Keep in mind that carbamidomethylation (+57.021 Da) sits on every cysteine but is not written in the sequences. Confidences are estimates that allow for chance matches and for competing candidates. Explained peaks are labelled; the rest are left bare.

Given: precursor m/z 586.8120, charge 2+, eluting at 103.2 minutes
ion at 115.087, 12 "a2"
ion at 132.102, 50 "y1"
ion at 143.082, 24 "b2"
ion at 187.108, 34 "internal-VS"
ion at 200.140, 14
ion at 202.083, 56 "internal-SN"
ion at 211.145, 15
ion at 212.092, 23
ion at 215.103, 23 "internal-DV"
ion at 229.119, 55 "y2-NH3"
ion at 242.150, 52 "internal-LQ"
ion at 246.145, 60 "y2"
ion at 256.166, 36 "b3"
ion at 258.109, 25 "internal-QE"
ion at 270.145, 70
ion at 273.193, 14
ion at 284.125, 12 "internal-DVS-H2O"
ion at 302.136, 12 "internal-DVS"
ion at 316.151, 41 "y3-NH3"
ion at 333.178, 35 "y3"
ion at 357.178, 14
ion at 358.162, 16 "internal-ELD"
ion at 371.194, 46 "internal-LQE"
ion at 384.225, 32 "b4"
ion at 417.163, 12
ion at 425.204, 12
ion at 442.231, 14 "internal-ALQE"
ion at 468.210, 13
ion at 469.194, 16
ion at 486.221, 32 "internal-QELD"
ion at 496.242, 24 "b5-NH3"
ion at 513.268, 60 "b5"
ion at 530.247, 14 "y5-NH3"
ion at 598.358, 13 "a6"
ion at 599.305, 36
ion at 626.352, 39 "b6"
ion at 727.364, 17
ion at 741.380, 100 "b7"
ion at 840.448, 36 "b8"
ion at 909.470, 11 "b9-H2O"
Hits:
1. AALQELDVSNL	99%
Modified residues: none | Error: +0.8 ppm | Explained intensity: 79% | Cleavages seen: 9 of 10 | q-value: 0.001 | Protein: Vasorin (VASN, Q6EMK4)

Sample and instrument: Sampled organism(s): Homo sapiens. Sample conditions: method: Orbitrap Fusion Lumos, chymotrypsin digest, EThcD. Proteins were cut into peptides with chymotrypsin. MS/MS fragmentation: HCD.